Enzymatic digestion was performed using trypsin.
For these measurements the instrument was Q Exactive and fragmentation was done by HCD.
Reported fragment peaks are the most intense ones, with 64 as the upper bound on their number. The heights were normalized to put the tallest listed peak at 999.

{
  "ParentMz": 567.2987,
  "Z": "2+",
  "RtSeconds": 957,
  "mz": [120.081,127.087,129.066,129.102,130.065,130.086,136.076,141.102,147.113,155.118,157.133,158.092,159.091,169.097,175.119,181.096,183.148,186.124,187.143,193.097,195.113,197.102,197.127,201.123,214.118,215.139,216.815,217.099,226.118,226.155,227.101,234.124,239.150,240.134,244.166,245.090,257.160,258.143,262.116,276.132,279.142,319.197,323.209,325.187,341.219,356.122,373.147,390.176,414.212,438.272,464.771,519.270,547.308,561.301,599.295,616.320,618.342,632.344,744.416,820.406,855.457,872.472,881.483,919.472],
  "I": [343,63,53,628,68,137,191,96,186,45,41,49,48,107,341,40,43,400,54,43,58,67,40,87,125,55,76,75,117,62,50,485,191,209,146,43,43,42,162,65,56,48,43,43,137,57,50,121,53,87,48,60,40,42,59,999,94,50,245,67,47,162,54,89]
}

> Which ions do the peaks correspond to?
175.119	y1
519.270	y4
616.320	y5
744.416	y6
872.472	y7
262.116	b2
390.176	b3
158.092	y1-NH3
599.295	y5-NH3
245.090	b2-NH3
373.147	b3-NH3
234.124	a2
226.155	int(KP)
257.160	int(QK)
276.132	int(FQ)
120.081	Imm-F
159.091	Imm-W

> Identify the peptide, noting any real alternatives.
  NFQKPGTWR (confidence 99%)

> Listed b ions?
b2 and b3.

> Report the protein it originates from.
TNF receptor-associated factor 4 (Traf4, Q61382), residues 416 to 424.

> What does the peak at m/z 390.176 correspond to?
The annotation at m/z 390.176 is b3, which stands for the first 3 residues (NFQ), charge 1+.